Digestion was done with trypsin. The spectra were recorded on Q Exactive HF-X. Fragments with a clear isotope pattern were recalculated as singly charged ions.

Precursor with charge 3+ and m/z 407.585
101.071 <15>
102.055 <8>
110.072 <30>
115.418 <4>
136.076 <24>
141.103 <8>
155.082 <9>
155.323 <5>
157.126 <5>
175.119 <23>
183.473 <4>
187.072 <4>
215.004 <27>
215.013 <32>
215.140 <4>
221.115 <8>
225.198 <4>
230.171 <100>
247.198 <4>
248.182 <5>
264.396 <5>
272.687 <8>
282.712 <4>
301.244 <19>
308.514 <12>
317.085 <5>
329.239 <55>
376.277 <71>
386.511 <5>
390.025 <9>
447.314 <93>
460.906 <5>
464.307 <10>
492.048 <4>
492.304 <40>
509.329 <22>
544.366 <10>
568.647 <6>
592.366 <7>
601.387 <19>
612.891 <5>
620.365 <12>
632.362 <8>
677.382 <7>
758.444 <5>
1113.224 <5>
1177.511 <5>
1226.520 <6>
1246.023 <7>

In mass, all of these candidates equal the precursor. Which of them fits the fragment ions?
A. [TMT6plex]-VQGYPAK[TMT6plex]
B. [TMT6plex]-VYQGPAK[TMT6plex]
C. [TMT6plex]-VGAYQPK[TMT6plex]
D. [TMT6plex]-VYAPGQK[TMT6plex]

Candidate B, [TMT6plex]-VYQGPAK[TMT6plex].

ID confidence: 0.99
Peak labels:
| m/z | ion |
|---|---|
| 230.171 | intact tag |
| 447.314 | y2 |
| 376.277 | y1 |
| 329.239 | b1 |
| 492.304 | b2 |
| 136.076 | Y immonium |
| 601.387 | y4 |
| 301.244 | a1 |
| 101.071 | Q immonium |
| 620.365 | b3 |
| 544.366 | y3 |
| 464.307 | a2 |
| 155.082 | int GP |
| 272.687 | y3++ |
| 592.366 | a3 |
| 677.382 | b4 |